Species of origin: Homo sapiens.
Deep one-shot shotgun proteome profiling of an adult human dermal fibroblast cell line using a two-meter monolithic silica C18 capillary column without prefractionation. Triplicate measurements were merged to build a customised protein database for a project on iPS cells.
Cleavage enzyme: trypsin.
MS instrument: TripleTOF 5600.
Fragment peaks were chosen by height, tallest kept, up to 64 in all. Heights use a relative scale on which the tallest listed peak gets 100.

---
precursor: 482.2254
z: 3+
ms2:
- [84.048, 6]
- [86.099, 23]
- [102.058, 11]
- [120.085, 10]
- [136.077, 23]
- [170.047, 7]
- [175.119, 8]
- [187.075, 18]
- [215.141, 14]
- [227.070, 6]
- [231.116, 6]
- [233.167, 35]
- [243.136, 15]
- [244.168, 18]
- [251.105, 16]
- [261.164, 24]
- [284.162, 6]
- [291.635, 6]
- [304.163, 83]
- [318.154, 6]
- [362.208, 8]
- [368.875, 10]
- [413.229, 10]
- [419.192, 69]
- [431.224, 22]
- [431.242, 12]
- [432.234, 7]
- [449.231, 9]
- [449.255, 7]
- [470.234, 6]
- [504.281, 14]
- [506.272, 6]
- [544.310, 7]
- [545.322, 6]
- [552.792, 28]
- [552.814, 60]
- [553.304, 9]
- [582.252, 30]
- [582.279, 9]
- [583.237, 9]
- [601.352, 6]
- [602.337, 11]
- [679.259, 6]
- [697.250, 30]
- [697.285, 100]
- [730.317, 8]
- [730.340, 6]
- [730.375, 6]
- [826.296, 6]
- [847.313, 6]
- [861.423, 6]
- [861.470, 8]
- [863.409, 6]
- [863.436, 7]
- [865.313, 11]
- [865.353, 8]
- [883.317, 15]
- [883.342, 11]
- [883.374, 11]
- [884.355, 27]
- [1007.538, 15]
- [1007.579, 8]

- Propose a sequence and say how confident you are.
  IFTSIGEDYDER
Certainty: very strong, 99%

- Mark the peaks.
  86.099 = imm. L/I; 136.077 = imm. Y; 175.119 = y1; 233.167 = a2; 261.164 = b2; 291.635 = y4^2; 304.163 = y2; 362.208 = b3; 419.192 = y3; 431.224 = b4-H2O; 449.231 = b4; 544.310 = b5-H2O; 582.252 = y4; 679.259 = y5-H2O; 697.285 = y5; 730.375 = b7-H2O; 863.409 = b8; 883.342 = y7